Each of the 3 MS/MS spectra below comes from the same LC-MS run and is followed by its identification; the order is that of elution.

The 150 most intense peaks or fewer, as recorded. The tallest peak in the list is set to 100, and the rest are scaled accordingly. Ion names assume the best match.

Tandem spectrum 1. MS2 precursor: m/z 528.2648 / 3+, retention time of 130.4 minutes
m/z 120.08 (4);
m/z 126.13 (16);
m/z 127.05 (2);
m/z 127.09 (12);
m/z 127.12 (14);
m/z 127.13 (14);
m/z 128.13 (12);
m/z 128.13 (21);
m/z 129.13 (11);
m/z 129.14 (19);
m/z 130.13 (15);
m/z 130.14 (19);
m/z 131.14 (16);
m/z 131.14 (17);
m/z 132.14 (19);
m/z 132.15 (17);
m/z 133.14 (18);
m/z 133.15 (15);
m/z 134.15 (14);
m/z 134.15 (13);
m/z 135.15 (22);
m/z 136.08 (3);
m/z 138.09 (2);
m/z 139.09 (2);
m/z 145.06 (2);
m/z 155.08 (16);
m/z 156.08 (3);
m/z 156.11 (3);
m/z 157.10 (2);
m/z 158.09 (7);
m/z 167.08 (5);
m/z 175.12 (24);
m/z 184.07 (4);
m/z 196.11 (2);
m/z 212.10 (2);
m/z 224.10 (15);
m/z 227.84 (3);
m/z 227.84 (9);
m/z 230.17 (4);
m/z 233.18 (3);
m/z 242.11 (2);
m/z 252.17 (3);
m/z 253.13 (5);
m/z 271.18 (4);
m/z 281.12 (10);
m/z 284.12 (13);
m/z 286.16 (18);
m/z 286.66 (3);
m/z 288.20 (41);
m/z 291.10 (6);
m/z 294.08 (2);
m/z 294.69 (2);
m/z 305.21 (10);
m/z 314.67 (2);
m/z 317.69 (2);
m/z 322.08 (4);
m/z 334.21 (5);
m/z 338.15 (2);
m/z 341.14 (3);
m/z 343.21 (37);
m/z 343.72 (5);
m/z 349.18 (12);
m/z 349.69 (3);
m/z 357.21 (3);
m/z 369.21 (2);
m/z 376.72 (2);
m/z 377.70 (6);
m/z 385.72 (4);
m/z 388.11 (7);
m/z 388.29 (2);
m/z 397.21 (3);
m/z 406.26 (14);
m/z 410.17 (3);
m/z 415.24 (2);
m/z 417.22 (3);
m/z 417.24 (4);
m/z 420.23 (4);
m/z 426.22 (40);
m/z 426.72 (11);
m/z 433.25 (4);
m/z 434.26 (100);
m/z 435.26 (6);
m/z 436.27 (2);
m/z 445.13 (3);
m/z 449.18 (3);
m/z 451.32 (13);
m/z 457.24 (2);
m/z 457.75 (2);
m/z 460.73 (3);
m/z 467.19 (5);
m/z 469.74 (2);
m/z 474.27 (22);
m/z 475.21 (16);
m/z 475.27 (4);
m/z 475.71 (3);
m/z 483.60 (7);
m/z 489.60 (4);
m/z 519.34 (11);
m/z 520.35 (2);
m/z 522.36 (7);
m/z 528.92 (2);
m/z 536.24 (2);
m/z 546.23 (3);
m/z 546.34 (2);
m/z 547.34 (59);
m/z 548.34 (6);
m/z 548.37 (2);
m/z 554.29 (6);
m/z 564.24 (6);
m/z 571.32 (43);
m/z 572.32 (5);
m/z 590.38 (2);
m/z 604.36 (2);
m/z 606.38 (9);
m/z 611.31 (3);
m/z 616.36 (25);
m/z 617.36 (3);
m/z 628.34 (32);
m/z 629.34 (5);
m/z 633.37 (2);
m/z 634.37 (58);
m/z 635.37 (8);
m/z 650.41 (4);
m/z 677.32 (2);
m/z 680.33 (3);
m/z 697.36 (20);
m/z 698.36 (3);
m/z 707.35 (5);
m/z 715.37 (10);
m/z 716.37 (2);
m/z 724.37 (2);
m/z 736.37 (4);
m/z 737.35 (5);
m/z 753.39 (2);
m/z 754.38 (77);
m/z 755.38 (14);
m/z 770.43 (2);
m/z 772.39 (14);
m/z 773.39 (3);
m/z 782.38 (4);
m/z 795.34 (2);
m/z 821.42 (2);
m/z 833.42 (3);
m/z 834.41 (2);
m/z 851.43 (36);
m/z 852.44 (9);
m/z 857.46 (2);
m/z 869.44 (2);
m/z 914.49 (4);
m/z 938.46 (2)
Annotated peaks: [(175.12, "y(1) +R"), (288.20, "y(2) +I"), (417.24, "y(3) +E"), (474.27, "y(4) +G"), (571.32, "y(5) +P"), (286.16, "y(5)^2+"), (628.34, "y(6) +G"), (314.67, "y(6)^2+"), (795.34, "y(7) +S[Phospho]"), (475.21, "y(9)^2+ +PG"), (434.26, "b(1) +[TMTpro]-E"), (547.34, "b(2) +I"), (634.37, "b(3) +S"), (158.09, "y(1)-NH3"), (271.18, "y(2)-NH3"), (457.24, "y(4)-NH3"), (554.29, "y(5)-NH3"), (611.31, "y(6)-NH3"), (697.36, "y(7)-H3PO4"), (349.18, "y(7)-H3PO4^2+"), (754.38, "y(8)-H3PO4"), (377.70, "y(8)-H3PO4^2+"), (851.43, "y(9)-H3PO4"), (426.22, "y(9)-H3PO4^2+"), (938.46, "y(10)-H3PO4"), (469.74, "y(10)-H3PO4^2+"), (616.36, "b(3)-H2O"), (770.43, "b(5)-H2O"), (857.46, "b(6)-H3PO4"), (914.49, "b(7)-H3PO4"), (406.26, "a(1)"), (519.34, "a(2)"), (606.38, "a(3)"), (127.09, "int(PG-CO)"), (155.08, "int(PG)"), (212.10, "int(GPG)"), (224.10, "int(SPG-H2O)"), (242.11, "int(SPG)"), (284.12, "int(PGE)"), (322.08, "int(PGS[Phospho])"), (341.14, "int(GPGE)"), (397.21, "int(PGEI)"), (305.21, "cleaved tag"), (126.13, "reporter"), (127.12, "reporter"), (127.13, "reporter"), (128.13, "reporter"), (128.13, "reporter"), (129.13, "reporter"), (129.14, "reporter"), (130.13, "reporter"), (130.14, "reporter"), (131.14, "reporter"), (131.14, "reporter"), (132.14, "reporter"), (132.15, "reporter"), (133.14, "reporter"), (133.15, "reporter"), (134.15, "reporter"), (134.15, "reporter"), (135.15, "reporter"), (286.66, "y(5)^2+ M+1"), (349.69, "y(7)-H3PO4^2+ M+1"), (426.72, "y(9)-H3PO4^2+ M+1"), (435.26, "b(1) M+1"), (475.27, "y(4) M+1"), (475.71, "y(9)^2+ M+1"), (520.35, "a(2) M+1"), (548.34, "b(2) M+1"), (572.32, "y(5) M+1"), (617.36, "b(3)-H2O M+1"), (629.34, "y(6) M+1"), (635.37, "b(3) M+1"), (698.36, "y(7)-H3PO4 M+1"), (755.38, "y(8)-H3PO4 M+1"), (852.44, "y(9)-H3PO4 M+1")]
Peptide call: [TMTpro]-EISPGS[Phospho]GPGEIR
How sure: 99%
PTMs: a TMTpro tag on the N-terminus and phosphorylation on S6

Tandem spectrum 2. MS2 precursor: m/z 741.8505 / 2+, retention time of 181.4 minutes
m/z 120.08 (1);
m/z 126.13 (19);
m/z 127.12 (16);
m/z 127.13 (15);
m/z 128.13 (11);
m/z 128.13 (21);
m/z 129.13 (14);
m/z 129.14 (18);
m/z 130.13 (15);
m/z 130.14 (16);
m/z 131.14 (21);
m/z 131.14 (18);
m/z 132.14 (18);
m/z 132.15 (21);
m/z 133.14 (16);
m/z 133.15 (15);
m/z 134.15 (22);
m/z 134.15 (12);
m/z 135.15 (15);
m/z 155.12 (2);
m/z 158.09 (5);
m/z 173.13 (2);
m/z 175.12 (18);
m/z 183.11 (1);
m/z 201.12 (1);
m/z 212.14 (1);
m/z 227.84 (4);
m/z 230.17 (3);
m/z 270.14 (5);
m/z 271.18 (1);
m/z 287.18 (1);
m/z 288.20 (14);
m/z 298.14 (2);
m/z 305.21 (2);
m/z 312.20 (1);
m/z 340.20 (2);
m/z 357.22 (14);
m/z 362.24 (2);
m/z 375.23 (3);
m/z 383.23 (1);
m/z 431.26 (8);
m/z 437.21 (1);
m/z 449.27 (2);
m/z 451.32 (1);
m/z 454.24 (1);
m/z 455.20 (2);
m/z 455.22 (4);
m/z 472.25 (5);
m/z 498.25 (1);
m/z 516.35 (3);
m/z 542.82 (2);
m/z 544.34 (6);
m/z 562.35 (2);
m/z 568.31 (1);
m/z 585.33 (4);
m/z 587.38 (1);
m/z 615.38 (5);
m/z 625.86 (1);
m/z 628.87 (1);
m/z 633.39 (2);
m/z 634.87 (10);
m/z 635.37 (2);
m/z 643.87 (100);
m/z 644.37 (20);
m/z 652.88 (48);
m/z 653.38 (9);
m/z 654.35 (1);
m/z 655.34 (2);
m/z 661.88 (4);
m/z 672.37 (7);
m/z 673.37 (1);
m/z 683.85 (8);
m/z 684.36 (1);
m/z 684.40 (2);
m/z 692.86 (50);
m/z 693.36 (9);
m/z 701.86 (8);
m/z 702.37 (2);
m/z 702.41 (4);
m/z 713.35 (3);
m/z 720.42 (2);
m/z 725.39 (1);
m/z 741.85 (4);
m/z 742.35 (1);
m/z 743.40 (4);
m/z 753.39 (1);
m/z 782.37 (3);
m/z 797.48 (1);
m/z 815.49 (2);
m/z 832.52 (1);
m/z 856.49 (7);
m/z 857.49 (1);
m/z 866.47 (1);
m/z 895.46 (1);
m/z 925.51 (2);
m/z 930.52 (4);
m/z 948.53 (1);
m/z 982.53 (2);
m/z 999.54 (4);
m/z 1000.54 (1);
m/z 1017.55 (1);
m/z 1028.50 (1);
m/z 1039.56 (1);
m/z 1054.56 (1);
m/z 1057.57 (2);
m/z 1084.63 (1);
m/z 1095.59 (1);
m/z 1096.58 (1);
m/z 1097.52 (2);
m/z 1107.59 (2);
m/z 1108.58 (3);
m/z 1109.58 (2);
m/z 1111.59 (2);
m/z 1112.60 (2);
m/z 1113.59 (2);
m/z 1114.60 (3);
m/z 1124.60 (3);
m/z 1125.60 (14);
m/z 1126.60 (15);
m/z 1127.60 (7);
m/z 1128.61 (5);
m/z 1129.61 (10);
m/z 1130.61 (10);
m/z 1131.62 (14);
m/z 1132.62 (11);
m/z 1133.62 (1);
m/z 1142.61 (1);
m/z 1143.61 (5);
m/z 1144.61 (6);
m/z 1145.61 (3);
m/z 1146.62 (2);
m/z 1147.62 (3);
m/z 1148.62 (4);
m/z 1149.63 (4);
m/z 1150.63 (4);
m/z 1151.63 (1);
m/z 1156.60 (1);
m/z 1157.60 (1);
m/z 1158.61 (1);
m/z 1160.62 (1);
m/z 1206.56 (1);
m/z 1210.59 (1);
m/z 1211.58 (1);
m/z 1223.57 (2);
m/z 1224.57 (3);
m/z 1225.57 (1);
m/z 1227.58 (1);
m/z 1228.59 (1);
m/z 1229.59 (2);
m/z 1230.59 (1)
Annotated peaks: [(175.12, "y(1) +R"), (288.20, "y(2) +L"), (455.20, "y(3) +S[Phospho]"), (362.24, "b(1) +[TMTpro]-G"), (713.35, "b(4) +S[Phospho]LA"), (1028.50, "b(7) +SLD"), (158.09, "y(1)-NH3"), (271.18, "y(2)-NH3"), (357.22, "y(3)-H3PO4"), (472.25, "y(4)-H3PO4"), (585.33, "y(5)-H3PO4"), (672.37, "y(6)-H3PO4"), (856.49, "y(8)-H3PO4"), (431.26, "b(2)-H3PO4"), (544.34, "b(3)-H3PO4"), (615.38, "b(4)-H3PO4"), (702.41, "b(5)-H3PO4"), (782.37, "b(5)-H2O"), (815.49, "b(6)-H3PO4"), (895.46, "b(6)-H2O"), (930.52, "b(7)-H3PO4"), (1097.52, "b(8)-H3PO4"), (1210.59, "b(9)-H3PO4"), (692.86, "p-H3PO4^2+"), (741.85, "p^2+"), (305.21, "cleaved tag"), (126.13, "reporter"), (127.12, "reporter"), (127.13, "reporter"), (128.13, "reporter"), (128.13, "reporter"), (129.13, "reporter"), (129.14, "reporter"), (130.13, "reporter"), (130.14, "reporter"), (131.14, "reporter"), (131.14, "reporter"), (132.14, "reporter"), (132.15, "reporter"), (133.14, "reporter"), (133.15, "reporter"), (134.15, "reporter"), (134.15, "reporter"), (135.15, "reporter"), (673.37, "y(6)-H3PO4 M+1"), (693.36, "p-H3PO4^2+ M+1"), (742.35, "p^2+ M+1"), (857.49, "y(8)-H3PO4 M+1")]
Peptide call: [TMTpro]-GS[Phospho]LASLDS[Phospho]LR
How sure: 99%
PTMs: a TMTpro tag on the N-terminus, phosphorylation on S2 and phosphorylation on S8

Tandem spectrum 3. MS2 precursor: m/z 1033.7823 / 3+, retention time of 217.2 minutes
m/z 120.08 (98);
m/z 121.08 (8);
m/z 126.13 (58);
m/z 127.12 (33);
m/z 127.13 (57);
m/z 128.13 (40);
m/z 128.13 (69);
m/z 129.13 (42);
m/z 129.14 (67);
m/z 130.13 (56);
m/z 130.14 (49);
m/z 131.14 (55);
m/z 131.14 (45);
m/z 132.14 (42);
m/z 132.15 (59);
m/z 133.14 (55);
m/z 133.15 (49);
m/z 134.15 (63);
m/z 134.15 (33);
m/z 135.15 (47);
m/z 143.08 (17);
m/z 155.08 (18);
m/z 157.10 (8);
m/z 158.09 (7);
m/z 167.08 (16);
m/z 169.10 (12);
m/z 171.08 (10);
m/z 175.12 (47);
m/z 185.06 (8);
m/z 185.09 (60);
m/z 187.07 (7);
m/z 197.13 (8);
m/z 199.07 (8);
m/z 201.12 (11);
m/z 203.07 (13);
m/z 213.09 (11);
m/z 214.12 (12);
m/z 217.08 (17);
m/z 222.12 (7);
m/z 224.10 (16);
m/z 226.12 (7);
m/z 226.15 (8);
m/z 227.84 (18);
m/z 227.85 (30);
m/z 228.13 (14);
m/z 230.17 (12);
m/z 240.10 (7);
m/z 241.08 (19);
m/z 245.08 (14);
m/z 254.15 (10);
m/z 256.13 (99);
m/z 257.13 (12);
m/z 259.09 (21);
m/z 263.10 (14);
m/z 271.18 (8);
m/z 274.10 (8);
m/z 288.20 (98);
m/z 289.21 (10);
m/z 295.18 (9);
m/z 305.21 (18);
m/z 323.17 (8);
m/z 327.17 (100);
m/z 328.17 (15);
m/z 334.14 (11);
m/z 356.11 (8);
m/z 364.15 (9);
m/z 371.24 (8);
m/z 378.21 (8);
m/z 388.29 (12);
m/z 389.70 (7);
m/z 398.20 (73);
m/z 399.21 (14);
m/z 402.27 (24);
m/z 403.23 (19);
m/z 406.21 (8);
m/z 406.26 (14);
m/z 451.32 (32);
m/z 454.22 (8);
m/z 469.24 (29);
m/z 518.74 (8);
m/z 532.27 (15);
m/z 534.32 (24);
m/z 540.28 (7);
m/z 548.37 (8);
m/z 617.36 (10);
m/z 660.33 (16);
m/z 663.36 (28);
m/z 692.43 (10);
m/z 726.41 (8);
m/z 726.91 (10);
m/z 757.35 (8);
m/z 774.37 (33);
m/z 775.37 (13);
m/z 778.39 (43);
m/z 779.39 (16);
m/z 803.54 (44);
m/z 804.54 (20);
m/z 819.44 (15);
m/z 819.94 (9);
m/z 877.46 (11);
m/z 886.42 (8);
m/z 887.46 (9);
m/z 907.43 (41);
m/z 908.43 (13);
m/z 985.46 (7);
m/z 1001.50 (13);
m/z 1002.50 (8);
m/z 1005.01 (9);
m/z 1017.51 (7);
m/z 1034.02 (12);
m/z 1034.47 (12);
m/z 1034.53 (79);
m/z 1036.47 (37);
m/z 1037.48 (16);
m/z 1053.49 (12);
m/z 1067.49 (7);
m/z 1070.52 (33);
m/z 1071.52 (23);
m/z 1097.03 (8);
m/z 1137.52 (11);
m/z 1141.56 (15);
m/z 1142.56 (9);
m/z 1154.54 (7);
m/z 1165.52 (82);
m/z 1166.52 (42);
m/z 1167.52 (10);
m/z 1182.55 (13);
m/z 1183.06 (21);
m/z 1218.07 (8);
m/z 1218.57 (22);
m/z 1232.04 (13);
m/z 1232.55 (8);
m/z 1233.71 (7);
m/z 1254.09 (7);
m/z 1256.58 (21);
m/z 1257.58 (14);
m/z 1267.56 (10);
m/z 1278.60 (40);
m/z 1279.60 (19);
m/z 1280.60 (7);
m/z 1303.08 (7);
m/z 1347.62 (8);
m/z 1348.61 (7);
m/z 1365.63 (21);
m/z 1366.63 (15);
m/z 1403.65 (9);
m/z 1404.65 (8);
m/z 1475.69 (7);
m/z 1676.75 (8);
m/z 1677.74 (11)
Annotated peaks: [(451.32, "y(1) +K[TMTpro]"), (803.54, "y(4) +PVR"), (402.27, "y(4)^2+"), (1233.71, "y(8)"), (617.36, "y(8)^2+"), (726.41, "y(10)^2+ +AF"), (819.44, "y(12)^2+ +AD"), (1053.49, "y(15)^2+ +S[Phospho]WD"), (185.09, "b(2) +[Acetyl]-AA"), (256.13, "b(3) +A"), (327.17, "b(4) +A"), (398.20, "b(5) +A"), (469.24, "b(6) +A"), (540.28, "b(7) +A"), (167.08, "b(2)-H2O"), (157.10, "a(2)"), (228.13, "a(3)"), (214.12, "int(AAA)"), (334.14, "int(DAF)"), (120.08, "F immonium"), (305.21, "cleaved tag"), (126.13, "reporter"), (127.12, "reporter"), (127.13, "reporter"), (128.13, "reporter"), (128.13, "reporter"), (129.13, "reporter"), (129.14, "reporter"), (130.13, "reporter"), (130.14, "reporter"), (131.14, "reporter"), (131.14, "reporter"), (132.14, "reporter"), (132.15, "reporter"), (133.14, "reporter"), (133.15, "reporter"), (134.15, "reporter"), (134.15, "reporter"), (135.15, "reporter"), (121.08, "F immonium M+1"), (257.13, "b(3) M+1"), (328.17, "b(4) M+1"), (399.21, "b(5) M+1"), (726.91, "y(10)^2+ M+1"), (804.54, "y(4) M+1"), (819.94, "y(12)^2+ M+1")]
Peptide call: [Acetyl]-AAAAAAAGDS[Phospho]DS[Phospho]WDADAFSVEDPVRK[TMTpro]
How sure: 90%
PTMs: acetylation on the N-terminus, phosphorylation on S10, phosphorylation on S12 and a TMTpro tag on K26

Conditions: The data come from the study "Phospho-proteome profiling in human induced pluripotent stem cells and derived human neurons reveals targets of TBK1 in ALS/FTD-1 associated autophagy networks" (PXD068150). In terms of species, the sample is from Homo sapiens. Experimental condition: method: TMTpro 18-plex, Orbitrap HCD MS2. Proteolysis: trypsin. The data were collected using HCD fragmentation.